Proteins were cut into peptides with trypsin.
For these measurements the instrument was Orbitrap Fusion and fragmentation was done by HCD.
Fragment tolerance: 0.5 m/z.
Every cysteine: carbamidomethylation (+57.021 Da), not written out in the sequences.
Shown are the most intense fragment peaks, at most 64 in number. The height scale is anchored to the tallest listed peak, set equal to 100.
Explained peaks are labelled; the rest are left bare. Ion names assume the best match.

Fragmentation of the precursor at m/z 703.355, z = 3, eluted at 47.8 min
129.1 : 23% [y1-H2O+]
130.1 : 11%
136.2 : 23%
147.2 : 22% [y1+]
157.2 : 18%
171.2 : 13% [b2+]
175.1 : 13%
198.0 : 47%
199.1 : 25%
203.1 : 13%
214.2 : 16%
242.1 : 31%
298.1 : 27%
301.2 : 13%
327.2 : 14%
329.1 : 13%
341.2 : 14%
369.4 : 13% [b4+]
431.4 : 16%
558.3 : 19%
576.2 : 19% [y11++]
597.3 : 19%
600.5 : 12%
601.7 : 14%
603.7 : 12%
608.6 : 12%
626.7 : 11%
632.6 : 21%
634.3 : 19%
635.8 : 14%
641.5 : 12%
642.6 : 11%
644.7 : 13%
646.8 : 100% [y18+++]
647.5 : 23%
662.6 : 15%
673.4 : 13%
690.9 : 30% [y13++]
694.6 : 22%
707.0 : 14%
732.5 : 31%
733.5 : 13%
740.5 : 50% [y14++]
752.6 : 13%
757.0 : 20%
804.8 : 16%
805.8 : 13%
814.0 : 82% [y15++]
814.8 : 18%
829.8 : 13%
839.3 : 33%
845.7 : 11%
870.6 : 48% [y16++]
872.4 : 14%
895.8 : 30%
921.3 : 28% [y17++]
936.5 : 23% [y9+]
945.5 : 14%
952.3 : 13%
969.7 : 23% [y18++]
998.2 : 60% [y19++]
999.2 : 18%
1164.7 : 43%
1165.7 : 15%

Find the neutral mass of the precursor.
Taking the proton mass 1.00728 off the m/z and then multiplying by 3 gives 2107.043 Da.

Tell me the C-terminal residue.
Residue: lysine (K).

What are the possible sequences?
IGPTLFVNDSKATNADSTEK
Chance of being right: 99%

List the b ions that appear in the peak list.
b2 and b4.

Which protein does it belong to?
UDP-N-acetylmuramoylalanine--D-glutamate ligase (murD, A0A2N9AIS7), residues 323 to 342.

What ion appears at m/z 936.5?
m/z 936.5 is assigned as y9+, that is, the last 9 residues (ATNADSTEK), charge 1+.

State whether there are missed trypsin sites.
1 missed, following K11.